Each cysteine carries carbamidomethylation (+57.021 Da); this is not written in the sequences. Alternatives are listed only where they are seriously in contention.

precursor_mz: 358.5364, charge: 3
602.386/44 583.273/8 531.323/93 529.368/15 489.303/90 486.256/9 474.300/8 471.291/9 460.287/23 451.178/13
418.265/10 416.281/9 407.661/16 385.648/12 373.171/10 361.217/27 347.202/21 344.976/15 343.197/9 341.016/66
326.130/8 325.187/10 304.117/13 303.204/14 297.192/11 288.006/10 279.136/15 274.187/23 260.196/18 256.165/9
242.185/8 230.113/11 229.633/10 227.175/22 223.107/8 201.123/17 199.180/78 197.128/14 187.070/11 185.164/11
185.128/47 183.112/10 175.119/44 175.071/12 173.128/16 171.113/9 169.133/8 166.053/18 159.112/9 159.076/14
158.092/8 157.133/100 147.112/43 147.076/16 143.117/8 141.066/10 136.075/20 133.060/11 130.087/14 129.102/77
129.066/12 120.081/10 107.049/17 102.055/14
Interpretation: KEDINLSVR
Match confidence: 90%
Formula: C45H80N14O16 | Bonds covered: 6 of 8 | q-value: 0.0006 | From protein: Pachytene checkpoint protein 2 homolog (TRIP13, Q15645) | Protein's organism: Homo sapiens | Observed mass: 1072.587 Da | Stretches of unproven order: K1-D3
Explained peaks:
602.386/44(?) 583.273/8(b5-NH3) 531.323/93(?) 529.368/15(?) 489.303/90(?) 486.256/9(b4) 474.300/8(y4) 471.291/9(?) 460.287/23(?) 451.178/13(?)
418.265/10(?) 416.281/9(?) 407.661/16(?) 385.648/12(?) 373.171/10(b3) 361.217/27(y3) 347.202/21(?) 344.976/15(?) 343.197/9(?) 341.016/66(?)
326.130/8(?) 325.187/10(?) 304.117/13(?) 303.204/14(?) 297.192/11(?) 288.006/10(?) 279.136/15(?) 274.187/23(y2) 260.196/18(?) 256.165/9(?)
242.185/8(?) 230.113/11(?) 229.633/10(?) 227.175/22(?) 223.107/8(?) 201.123/17(?) 199.180/78(?) 197.128/14(?) 187.070/11(?) 185.164/11(?)
185.128/47(?) 183.112/10(?) 175.119/44(y1) 175.071/12(?) 173.128/16(?) 171.113/9(?) 169.133/8(?) 166.053/18(?) 159.112/9(?) 159.076/14(?)
158.092/8(y1-NH3) 157.133/100(?) 147.112/43(?) 147.076/16(?) 143.117/8(?) 141.066/10(?) 136.075/20(?) 133.060/11(?) 130.087/14(?) 129.102/77(?)
129.066/12(?) 120.081/10(?) 107.049/17(?) 102.055/14(imm(E))

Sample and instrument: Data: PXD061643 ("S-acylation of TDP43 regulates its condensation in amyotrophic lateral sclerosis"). The sample was taken from Homo sapiens. enzyme=trypsin. Run on Q Exactive, fragmented with HCD.